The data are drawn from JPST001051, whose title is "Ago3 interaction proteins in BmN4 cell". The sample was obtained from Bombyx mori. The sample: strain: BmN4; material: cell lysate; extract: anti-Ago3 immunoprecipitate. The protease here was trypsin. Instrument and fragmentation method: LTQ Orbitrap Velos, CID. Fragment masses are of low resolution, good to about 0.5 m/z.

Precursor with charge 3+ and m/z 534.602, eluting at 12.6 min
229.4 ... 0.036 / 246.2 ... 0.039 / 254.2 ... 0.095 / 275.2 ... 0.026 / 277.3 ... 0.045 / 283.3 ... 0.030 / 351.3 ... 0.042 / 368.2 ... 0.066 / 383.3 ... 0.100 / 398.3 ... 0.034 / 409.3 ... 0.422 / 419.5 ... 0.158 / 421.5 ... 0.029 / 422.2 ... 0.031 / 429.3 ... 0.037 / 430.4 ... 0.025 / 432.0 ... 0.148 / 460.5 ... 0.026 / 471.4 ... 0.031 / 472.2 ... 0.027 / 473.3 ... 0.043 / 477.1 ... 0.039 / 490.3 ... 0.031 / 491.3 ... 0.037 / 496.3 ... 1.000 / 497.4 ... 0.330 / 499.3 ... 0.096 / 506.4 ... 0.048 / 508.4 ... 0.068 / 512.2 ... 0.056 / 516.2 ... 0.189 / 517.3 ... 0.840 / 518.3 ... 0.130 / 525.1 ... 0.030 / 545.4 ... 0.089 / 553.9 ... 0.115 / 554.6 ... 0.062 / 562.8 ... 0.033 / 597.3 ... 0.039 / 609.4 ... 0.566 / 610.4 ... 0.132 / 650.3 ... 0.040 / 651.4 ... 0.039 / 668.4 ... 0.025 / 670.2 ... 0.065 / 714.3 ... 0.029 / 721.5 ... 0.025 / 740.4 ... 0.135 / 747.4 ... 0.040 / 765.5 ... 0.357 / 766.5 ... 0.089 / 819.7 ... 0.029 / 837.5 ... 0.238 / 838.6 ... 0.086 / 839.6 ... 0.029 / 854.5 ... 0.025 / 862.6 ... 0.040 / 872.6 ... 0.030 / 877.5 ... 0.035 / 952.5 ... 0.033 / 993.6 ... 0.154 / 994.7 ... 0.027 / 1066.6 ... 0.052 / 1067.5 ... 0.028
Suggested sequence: RPNPANDPMLSYAR (99%)
Elemental formula: C68H108N22O21S | Calculated monoisotopic mass: 1600.7780 Da | Bond coverage: 10 of 13 | Stretches of unproven order: R1-P2, P4-A5, A13-R14
Peak identities: 246.2: y2; 254.2: b2; 351.3: b3-NH3; 368.2: b3; 383.3: b7++; 409.3: y3; 419.5: y7++; 432.0: b8++; 496.3: y4; 508.4: a5; 553.9: b10++; 597.3: b11++; 609.4: y5; 610.4: y5 isotope; 740.4: y6; 747.4: b7-H2O; 765.5: b7; 766.5: b7 isotope; 837.5: y7; 838.6: y7 isotope; 862.6: b8; 952.5: y8; 993.6: b9; 994.7: b9 isotope; 1066.6: y9; 1067.5: y9 isotope